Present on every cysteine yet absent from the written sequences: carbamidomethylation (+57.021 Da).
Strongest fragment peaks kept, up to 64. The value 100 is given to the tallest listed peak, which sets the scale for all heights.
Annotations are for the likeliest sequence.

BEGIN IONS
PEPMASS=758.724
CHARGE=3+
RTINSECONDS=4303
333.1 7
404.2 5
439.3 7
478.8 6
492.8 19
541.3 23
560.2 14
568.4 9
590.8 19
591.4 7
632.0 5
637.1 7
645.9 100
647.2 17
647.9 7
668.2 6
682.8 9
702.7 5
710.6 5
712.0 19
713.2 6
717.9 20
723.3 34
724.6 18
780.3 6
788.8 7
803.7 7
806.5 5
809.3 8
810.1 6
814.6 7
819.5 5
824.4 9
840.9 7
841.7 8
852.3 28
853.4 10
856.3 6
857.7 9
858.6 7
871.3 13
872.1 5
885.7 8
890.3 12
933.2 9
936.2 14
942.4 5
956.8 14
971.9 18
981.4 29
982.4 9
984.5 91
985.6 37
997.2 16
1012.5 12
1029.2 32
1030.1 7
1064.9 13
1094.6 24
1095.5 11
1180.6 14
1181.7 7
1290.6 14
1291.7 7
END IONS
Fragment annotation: {"y(3)": 333.1, "y(4)": 404.2, "b(8)²⁺": 492.8, "b(9)²⁺": 541.3, "y(5)": 560.2, "b(10)²⁺ or y(15)³⁺": 590.8, "y(11)²⁺": 645.9, "b(11)²⁺": 647.2, "b(12)²⁺": 712.0, "y(6)": 723.3, "y(7)": 852.3, "b(14)²⁺": 857.7, "b(7)": 871.3, "b(7) iso1": 872.1, "y(15)²⁺": 885.7, "y(16)-H2O²⁺": 933.2, "b(15)²⁺": 936.2, "b(16)²⁺": 971.9, "y(8)": 981.4, "y(8) iso1": 982.4, "b(8)": 984.5, "b(8) iso1": 985.6, "b(17)²⁺": 1029.2, "b(18)²⁺": 1064.9, "y(9)": 1094.6, "y(9) iso1": 1095.5, "b(10)": 1180.6, "b(10) iso1": 1181.7, "y(11)": 1290.6, "y(11) iso1": 1291.7}
ID: M[+15.9949]DELRPLIPVLEEYK[+27.9949]ADAK
Match probability: 0.90
Elemental formula: C101H164N24O33S
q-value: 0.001
Neutral mass: 2273.150 Da
Order not shown by the fragments: M1-L4, R5-L7

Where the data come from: Organisms in this study: Mus musculus and Rattus norvegicus. Cleavage enzyme: trypsin. Fragment ions were generated by CID. Fragment masses are of low resolution, good to about 0.5 m/z.